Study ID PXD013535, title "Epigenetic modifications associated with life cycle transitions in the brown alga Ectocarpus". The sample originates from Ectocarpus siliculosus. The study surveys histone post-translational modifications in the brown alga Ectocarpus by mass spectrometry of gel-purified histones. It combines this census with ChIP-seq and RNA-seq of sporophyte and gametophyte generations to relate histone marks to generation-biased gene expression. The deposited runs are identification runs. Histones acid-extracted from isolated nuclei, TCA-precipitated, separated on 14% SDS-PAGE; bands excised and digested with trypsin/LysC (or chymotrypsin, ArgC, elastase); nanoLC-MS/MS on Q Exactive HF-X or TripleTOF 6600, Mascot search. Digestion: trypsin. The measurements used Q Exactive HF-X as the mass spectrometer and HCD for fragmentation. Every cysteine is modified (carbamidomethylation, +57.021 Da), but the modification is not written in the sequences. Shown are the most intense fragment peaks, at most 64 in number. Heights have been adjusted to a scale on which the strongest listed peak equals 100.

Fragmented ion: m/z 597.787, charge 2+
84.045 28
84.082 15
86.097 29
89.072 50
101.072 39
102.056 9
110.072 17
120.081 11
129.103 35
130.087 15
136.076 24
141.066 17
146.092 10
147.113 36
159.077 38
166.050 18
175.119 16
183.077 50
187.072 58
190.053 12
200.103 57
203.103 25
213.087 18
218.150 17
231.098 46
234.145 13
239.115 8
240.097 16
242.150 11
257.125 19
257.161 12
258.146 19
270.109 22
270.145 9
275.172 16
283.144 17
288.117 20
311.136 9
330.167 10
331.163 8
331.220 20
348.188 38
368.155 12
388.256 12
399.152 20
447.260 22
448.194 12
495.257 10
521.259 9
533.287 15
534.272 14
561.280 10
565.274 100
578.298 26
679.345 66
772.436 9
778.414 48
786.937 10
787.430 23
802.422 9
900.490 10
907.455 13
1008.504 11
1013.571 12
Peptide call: GETEVTMVNSK [firm]
Mods: none
Calculated monoisotopic mass: 1193.5598 Da
Taxon: Ectocarpus siliculosus
Precursor neutral mass: 1193.559 Da
Residues the ladder does not order: G1-E2
Annotated peaks:
* 84.05 = immonium E-H2O
* 84.08 = immonium K-NH3
* 102.06 = immonium E
* 129.10 = y1-H2O
* 130.09 = y1-NH3
* 147.11 = y1
* 159.08 = a2
* 187.07 = b2
* 234.15 = y2
* 270.11 = b3-H2O
* 288.12 = b3
* 330.17 = int. TEV
* 331.16 = y3-NH3
* 348.19 = y3
* 399.15 = b4-H2O
* 447.26 = y4
* 578.30 = y5
* 679.35 = y6
* 778.41 = y7
* 907.46 = y8
* 1008.50 = y9